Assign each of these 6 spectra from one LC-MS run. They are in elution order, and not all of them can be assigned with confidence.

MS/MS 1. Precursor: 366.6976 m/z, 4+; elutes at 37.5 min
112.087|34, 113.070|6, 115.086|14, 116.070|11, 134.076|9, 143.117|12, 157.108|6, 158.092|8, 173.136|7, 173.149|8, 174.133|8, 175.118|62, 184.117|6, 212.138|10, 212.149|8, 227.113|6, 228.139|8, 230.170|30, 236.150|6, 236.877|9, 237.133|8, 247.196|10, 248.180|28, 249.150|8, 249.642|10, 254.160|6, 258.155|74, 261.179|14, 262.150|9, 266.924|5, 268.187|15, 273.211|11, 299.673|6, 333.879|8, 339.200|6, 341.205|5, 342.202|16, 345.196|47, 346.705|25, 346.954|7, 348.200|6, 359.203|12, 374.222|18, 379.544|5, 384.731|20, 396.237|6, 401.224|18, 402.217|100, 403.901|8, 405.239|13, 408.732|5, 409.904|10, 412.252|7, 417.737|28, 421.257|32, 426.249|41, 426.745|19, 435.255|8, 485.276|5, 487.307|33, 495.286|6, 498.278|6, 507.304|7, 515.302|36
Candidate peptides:
  (+229.16)-DGLPRT(+79.97)PSRR | confident
Intensity explained: 56%
Species: Homo sapiens
Matched peaks:
b2	402.217
y4 2+	258.155
y1	175.118
b1	345.196
b6-H3PO4 2+	426.249
b3	515.302
immonium R-NH3	112.087
a3	487.307
cleaved tag	230.170
b5 2+	384.731
y3-NH3	401.224
a2	374.222
precursor-H3PO4 4+	342.202
y4-NH3 2+	249.642
y1-NH3	158.092
y4-H2O 2+	249.150
y1-H2O	157.108
y5-H3PO4 2+	299.673
int. PR	254.160
y4-NH3	498.278

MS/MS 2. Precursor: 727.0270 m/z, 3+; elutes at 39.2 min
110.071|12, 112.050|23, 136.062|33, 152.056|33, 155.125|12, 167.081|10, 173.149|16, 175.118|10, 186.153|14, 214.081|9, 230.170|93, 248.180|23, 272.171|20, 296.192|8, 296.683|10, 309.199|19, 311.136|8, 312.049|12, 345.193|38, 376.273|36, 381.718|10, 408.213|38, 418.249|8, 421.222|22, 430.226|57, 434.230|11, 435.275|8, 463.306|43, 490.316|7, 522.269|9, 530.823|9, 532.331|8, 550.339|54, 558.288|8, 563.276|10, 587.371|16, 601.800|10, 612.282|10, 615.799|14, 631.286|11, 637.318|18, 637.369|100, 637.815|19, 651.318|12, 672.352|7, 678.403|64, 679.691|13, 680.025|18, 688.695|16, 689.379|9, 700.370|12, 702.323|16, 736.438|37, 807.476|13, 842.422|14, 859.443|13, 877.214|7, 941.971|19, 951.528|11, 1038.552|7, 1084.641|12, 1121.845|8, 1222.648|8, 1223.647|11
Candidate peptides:
  (+229.16)-TSRDTS(+79.97)PSSGSAVSSSK(+229.16) | probable
  (+229.16)-TSRDT(+79.97)SPSSGSAVSSSK(+229.16) | unlikely
Intensity explained: 46%
Species: Homo sapiens
Matched peaks (best match):
y4	637.369
cleaved tag	230.170
b6-H3PO4 2+	430.226
y3	550.339
y2	463.306
b4 2+	345.193
y5	736.438
y1	376.273
b11-H3PO4 2+	637.815
b6-H3PO4	859.443
y6	807.476
y11 isotope	1223.647
y8	951.528
b4	689.379
b8-H3PO4 2+	522.269
b2	418.249
y11	1222.648
y3-H2O	532.331
y9	1038.552
b4-NH3	672.352

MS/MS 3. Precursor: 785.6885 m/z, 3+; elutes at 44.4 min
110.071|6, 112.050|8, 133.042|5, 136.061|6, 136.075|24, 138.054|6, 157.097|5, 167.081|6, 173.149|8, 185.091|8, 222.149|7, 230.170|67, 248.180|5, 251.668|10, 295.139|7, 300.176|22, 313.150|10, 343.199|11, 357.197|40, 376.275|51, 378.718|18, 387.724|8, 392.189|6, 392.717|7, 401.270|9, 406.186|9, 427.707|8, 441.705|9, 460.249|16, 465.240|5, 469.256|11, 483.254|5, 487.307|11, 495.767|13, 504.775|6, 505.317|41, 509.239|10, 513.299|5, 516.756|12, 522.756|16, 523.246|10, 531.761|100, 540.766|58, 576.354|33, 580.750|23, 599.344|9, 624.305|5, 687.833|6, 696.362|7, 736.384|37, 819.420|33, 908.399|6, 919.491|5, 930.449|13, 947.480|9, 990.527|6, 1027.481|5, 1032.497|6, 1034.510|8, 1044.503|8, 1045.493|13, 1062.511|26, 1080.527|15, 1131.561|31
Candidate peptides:
  (+229.16)-GRSS(+79.97)NAYDPSQM(+15.99)C(+57.02)AEK(+229.16) | probable
  (+229.16)-GRS(+79.97)SNAYDPSQM(+15.99)C(+57.02)AEK(+229.16) | unlikely
Intensity explained: 64%
Species: Homo sapiens
Matched peaks (best match):
b8-H3PO4 2+	531.761
cleaved tag	230.170
y1	376.275
y2	505.317
b5-H3PO4 2+	357.197
y4	736.384
y5-CH4SO	819.420
y3	576.354
y8-CH4SO	1131.561
b8-H3PO4	1062.511
immonium Y	136.075
b8 2+	580.750
b4-H3PO4 2+	300.176
y2-H2O	487.307
int. PSQ	313.150
b7-H3PO4	947.480
b6 2+	441.705
b4-H3PO4	599.344
b5 2+	406.186
int. PS	185.091
y7-CH4SO	1034.510
b2 2+	222.149
int. PSQ-H2O	295.139
b6-H3PO4 2+	392.717
b11-H3PO4 2+	687.833
int. PS-H2O	167.081
int. PS-CO	157.097
immonium C(cam)	133.042
b3-NH3	513.299

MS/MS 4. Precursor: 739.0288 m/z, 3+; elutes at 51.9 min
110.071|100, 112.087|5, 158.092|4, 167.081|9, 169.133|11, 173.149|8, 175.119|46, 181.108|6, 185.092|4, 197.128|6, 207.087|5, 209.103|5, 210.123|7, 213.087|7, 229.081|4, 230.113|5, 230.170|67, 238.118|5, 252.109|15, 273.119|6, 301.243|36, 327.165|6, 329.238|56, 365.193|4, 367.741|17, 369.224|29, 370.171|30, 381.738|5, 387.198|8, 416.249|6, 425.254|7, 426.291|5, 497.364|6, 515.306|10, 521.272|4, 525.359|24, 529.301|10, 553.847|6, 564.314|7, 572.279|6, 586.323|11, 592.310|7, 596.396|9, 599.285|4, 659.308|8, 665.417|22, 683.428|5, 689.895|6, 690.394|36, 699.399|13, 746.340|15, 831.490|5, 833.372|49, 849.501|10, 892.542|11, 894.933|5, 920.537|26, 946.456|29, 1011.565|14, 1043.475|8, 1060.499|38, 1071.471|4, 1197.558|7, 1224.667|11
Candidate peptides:
  (+229.16)-VPVAS(+79.97)PSAHNISSSGGAPDR | likely
  (+229.16)-VPVASPS(+79.97)AHNISSSGGAPDR | unlikely
Species: Homo sapiens
Matched peaks (best match):
immonium H	110.071
cleaved tag	230.170
b1	329.238
y9	833.372
y1	175.119
y11	1060.499
a1	301.243
y3-NH3	370.171
y10	946.456
b8-H3PO4	920.537
b3	525.359
b5-H3PO4	665.417
y8	746.340
int. HN	252.109
int. PV-CO	169.133
b10-H3PO4 2+	586.323
b9-H3PO4 2+	529.301
b7-H3PO4	849.501
b4	596.396
int. PS-H2O	167.081
y7	659.308
y3	387.198
y11-NH3	1043.475
y12	1197.558
int. PD	213.087
y6	572.279
y2-NH3	273.119
int. PV	197.128
int. AH-CO	181.108
a3	497.364
y19-H3PO4 2+	894.933
b2	426.291
int. AH	209.103
immonium R-NH3	112.087
y1-NH3	158.092
int. HNI	365.193
int. PS	185.092
y12 2+	599.285

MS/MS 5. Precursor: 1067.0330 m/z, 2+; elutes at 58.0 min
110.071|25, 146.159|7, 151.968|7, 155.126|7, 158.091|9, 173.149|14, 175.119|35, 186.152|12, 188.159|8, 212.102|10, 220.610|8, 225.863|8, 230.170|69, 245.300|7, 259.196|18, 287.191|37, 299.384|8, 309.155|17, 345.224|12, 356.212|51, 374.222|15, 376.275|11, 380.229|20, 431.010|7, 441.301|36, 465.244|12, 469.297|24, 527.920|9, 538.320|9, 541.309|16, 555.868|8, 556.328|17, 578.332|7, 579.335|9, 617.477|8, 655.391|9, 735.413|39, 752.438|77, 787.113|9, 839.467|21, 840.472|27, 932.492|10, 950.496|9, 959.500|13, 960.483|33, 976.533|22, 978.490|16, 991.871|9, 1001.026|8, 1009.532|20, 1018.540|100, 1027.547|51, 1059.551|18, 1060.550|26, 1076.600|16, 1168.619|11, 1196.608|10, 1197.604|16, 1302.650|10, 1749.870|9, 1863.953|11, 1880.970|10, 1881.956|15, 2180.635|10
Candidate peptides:
  (+229.16)-GSIS(+79.97)STSEVHSPPNVGLR | possible
  (+229.16)-GS(+79.97)ISSTSEVHSPPNVGLR | unlikely
  (+229.16)-GSISS(+79.97)TSEVHSPPNVGLR | unlikely
Species: Homo sapiens
Matched peaks (best match):
y7	752.438
cleaved tag	230.170
b2-H2O	356.212
y7-NH3	735.413
b1	287.191
y1	175.119
b8-H3PO4	960.483
immonium H	110.071
b3-H2O	469.297
y9	976.533
y8	839.467
b9-H3PO4	1059.551
a1	259.196
int. PPN	309.155
b4-H3PO4	556.328
y5-NH3	541.309
b2	374.222
y9-NH3	959.500
int. PPNVG	465.244
y3	345.224
int. PN	212.102
b10-H3PO4	1196.608
y6	655.391
y1-NH3	158.091
int. PPNVGL	578.332

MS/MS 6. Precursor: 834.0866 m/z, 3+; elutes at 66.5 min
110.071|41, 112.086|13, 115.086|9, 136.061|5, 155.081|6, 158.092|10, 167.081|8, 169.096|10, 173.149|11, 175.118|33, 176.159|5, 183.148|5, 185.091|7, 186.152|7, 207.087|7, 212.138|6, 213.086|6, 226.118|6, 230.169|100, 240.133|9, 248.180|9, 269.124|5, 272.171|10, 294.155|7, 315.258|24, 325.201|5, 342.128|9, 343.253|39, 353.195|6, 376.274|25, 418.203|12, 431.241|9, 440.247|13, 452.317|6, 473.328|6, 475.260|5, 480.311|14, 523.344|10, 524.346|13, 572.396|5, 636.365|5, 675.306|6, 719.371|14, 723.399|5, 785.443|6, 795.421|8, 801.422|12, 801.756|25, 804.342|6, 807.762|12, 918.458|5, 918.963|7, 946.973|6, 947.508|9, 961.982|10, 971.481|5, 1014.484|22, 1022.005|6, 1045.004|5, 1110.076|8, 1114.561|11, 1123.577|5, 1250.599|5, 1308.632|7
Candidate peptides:
  (+229.16)-LHSSS(+79.97)LELGPRPLEQENER | possible
  (+229.16)-LHSS(+79.97)SLELGPRPLEQENER | unlikely
  (+229.16)-LHS(+79.97)SSLELGPRPLEQENER | unlikely
Species: Homo sapiens
Matched peaks (best match):
cleaved tag	230.169
immonium H	110.071
b1	343.253
y1	175.118
precursor-H3PO4 3+ isotope	801.756
a1	315.258
y8	1014.484
b2	480.311
y12 2+	719.371
immonium R-NH3	112.086
precursor-H3PO4 3+	801.422
y3	418.203
y17-H3PO4 2+	961.982
y1-NH3	158.092
y16-H3PO4 2+ isotope	918.963
y5	675.306
a2	452.317
y6	804.342
b5-H3PO4	723.399
y16-H3PO4 2+	918.458
b4-H2O	636.365
y10-NH3	1250.599

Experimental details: The specimen is from Homo sapiens. Proteolysis was carried out with trypsin. MS/MS acquired on Q Exactive.